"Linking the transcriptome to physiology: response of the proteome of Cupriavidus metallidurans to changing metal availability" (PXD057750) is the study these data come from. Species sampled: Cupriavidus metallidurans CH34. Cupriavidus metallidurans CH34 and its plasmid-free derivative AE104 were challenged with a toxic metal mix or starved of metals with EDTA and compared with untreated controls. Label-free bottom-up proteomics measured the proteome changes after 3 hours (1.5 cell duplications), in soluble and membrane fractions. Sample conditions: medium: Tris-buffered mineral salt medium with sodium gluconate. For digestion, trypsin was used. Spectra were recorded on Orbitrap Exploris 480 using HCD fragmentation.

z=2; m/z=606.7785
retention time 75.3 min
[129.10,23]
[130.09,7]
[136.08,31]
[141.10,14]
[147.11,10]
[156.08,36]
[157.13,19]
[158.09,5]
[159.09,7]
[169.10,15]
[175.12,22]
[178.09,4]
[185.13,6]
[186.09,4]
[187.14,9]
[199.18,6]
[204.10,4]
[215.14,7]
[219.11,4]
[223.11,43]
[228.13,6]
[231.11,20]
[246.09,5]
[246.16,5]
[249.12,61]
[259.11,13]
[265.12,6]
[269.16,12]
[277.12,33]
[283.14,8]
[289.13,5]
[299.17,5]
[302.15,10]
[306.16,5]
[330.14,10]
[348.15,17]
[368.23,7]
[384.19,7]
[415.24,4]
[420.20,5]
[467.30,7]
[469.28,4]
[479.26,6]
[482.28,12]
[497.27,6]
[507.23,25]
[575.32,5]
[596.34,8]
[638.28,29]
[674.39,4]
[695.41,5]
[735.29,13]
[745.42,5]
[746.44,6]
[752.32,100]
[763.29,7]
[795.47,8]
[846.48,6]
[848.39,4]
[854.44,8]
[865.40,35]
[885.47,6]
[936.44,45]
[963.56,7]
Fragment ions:
* 175.12 = y1+
* 306.16 = y2+
* 420.20 = y3+
* 507.23 = y4+
* 638.28 = y5+
* 752.32 = y6+
* 865.40 = y7+
* 936.44 = y8+
* 277.12 = b2+
* 348.15 = b3+
* 158.09 = y1-NH3+
* 289.13 = y2-NH3+
* 735.29 = y6-NH3+
* 259.11 = b2-H2O+
* 330.14 = b3-H2O+
* 249.12 = a2+
* 157.13 = int AI-CO
* 185.13 = int AI
* 219.11 = int FA
* 228.13 = int IN
* 246.09 = int NM
* 299.17 = int AIN
Likeliest peptide: EFAINMSNMR (confidence 0.99)
PTMs: none
Chemical formula: C50H81N15O16S2
Mass error: -0.2 ppm
Matched intensity: 53%
Cleavages seen: 8 of 9
Neutral mass: 1211.542 Da
Residues the ladder does not order: E1-F2